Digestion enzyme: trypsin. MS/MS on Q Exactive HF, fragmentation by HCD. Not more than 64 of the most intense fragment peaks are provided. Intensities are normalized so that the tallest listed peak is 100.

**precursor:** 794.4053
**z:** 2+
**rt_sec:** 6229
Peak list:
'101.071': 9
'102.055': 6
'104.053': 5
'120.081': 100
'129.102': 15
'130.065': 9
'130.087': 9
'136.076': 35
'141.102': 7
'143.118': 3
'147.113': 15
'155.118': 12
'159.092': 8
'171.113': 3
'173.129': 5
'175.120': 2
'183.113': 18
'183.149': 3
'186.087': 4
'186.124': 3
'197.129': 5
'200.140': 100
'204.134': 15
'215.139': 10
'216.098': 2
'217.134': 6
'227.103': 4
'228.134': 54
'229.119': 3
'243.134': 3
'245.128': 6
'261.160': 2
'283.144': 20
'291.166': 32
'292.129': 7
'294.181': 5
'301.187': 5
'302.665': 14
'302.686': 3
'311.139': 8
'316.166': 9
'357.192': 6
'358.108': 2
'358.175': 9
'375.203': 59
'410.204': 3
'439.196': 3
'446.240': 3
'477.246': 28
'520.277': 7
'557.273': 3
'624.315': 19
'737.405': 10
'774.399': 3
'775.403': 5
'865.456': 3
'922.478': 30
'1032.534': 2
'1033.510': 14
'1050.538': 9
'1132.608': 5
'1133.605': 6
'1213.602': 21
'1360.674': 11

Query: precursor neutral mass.
The value is 1586.796 Da, the product of (m/z − 1.00728) and 2.

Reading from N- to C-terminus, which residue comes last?
Residue: lysine (K).

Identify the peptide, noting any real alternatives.
NLFYQGQLFWSGK 0.99

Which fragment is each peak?
101.071 imm. Q, 120.081 imm. F, 129.102 y1-H2O, 130.087 y1-NH3, 136.076 imm. Y, 147.113 y1, 159.092 imm. W, 186.087 int. QG, 186.124 y2-H2O, 200.140 a2, 204.134 y2, 228.134 b2, 261.160 int. LF, 283.144 int. FY-CO, 291.166 y3, 292.129 int. YQ, 311.139 int. FY, 357.192 b3-H2O, 358.175 b3-NH3, 375.203 b3, 439.196 int. FYQ, 446.240 int. GQLF, 477.246 y4, 624.315 y5, 737.405 y6, 865.456 y7, 922.478 y8, 1032.534 y9-H2O, 1033.510 y9-NH3, 1050.538 y9, 1213.602 y10, 1360.674 y11

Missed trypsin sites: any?
No missed cleavages.

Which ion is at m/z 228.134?
The peak at m/z 228.134 comes from b2, that is, the first 2 residues (NL), charge 1+.

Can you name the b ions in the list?
b2 and b3.

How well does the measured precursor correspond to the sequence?
A theoretical m/z of 794.4014 puts the error at +5.0 ppm.